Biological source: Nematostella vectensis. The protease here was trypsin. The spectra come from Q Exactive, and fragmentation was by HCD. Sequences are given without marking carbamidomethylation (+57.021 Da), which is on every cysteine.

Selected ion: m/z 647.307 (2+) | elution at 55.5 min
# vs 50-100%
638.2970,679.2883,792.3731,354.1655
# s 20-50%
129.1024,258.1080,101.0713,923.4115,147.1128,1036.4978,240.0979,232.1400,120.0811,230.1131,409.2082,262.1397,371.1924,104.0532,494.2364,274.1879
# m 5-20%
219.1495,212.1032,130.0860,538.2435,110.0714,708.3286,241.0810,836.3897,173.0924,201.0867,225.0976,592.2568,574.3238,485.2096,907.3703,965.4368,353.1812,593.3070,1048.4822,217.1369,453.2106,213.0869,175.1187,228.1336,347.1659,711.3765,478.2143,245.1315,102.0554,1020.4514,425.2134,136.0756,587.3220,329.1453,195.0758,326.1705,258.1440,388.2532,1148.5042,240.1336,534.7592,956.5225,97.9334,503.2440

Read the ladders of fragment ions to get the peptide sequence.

With a charge of 2+, the precursor at m/z 647.307 amounts to 1292.599 Da as a neutral molecule.

y series, reading in from the C-terminus, initial value water plus a proton (19.018):
y1 147.1128: +128.0950 = K
y2 262.1397: +115.0269 = D
y4 478.2143: +216.0746 = a gap that could be D + T, or E + S
y5 592.2568: +114.0425 = N
y6 679.2883: +87.0315 = S
y7 792.3731: +113.0848 = L/I
y8 923.4115: +131.0384 = M
y9 1036.4978: +113.0863 = L/I
From the last y ion up to MH+: 257.11 = a gap that could be A + W, or E + Q

From a start of one proton (1.007), the b ions read from the N-terminal end:
b2 258.1080: +257.1007 = a gap that could be A + W, or C(+57.02) + P, or E + Q
b3 371.1924: +113.0844 = L/I

Putting the steps together: [257.1007]LMLSN[216.0746]DK. This is not a full sequence. L is written for L/I.

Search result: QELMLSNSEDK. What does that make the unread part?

QE accounts for the 257.1007 gap (calc. 257.101).
SE accounts for the 216.0746 gap (calc. 216.075).
Its calculated mass is 1292.592 Da, and the precursor gives 1292.599.

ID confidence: 90%
Fragment ions:
* 101.0713 = a1
* 102.0554 = Imm-E
* 104.0532 = Imm-M
* 129.1024 = y1-H2O
* 130.0860 = y1-NH3
* 147.1128 = y1
* 217.1369 = internal LM-CO
* 230.1131 = a2
* 240.0979 = b2-H2O
* 241.0810 = b2-NH3
* 245.1315 = internal LM
* 258.1080 = b2
* 262.1397 = y2
* 353.1812 = b3-H2O
* 354.1655 = b3-NH3
* 371.1924 = b3
* 478.2143 = y4
* 485.2096 = b4-NH3
* 592.2568 = y5
* 638.2970 = prec-H2O^2+
* 679.2883 = y6
* 792.3731 = y7
* 923.4115 = y8
* 1036.4978 = y9
* 1148.5042 = y10-NH3